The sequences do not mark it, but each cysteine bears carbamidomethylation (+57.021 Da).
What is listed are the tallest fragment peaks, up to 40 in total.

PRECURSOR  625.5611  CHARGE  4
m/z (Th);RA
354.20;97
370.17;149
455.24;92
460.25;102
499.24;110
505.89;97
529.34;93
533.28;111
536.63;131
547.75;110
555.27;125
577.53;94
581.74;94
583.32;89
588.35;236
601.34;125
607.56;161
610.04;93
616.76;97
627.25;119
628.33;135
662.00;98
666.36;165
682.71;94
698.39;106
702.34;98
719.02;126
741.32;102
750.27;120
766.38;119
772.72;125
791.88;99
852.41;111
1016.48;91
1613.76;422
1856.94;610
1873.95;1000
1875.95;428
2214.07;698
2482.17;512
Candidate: WVTENKKPDGSDYDIYKDGLR
ID confidence: strong
Mods: none
Precursor mass error: +3.0 ppm
Intensity explained: 22%
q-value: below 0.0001
Organism: Flavobacterium johnsoniae
Order taken from the database: W1-V2, T3-E4, N5-K7, P8-Y16, G19-R21
What each peak is: 2214.07 -> y19, 1613.76 -> y14, 588.35 -> y5, 719.02 -> b18+++, 460.25 -> y4, 662.00 -> y17+++

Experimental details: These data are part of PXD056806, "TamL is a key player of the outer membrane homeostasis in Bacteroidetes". Biological source: Flavobacterium johnsoniae. Conditions of this sample: medium: CYE medium. Peptides were generated by digestion with trypsin. The experiment used timsTOF Pro as its mass spectrometer.